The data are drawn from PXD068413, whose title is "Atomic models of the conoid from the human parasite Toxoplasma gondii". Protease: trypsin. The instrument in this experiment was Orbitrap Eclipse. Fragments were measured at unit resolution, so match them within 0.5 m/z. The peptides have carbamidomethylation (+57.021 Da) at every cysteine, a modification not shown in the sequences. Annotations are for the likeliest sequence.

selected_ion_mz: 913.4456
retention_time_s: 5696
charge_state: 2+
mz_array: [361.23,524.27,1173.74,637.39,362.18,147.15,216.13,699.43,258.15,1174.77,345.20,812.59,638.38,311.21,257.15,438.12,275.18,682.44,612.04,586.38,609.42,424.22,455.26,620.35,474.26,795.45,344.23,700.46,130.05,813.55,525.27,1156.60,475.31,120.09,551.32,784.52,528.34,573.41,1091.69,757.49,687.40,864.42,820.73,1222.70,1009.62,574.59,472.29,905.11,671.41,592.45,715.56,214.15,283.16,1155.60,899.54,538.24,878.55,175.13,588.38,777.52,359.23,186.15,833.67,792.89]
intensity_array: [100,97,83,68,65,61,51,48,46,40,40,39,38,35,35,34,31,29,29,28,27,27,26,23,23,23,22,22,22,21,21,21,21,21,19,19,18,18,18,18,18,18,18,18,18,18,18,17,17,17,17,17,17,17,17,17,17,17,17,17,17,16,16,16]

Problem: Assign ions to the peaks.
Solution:
y1-NH3	130.05
y1	147.15
a2	186.15
b2	214.15
y2-H2O	257.15
y2-NH3	258.15
y2	275.18
b3-NH3 or y3-H2O	344.23
y3-NH3	345.20
b3	361.23
y4	475.31
b4	524.27
b4 isotope	525.27
y5	588.38
a5	609.42
b5-NH3	620.35
b5	637.39
b5 isotope	638.38
b8	878.55
b10	1091.69

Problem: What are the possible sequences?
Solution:
  NVM(+15.99)YLPSGVNM(+15.99)LLSQQ - 0.99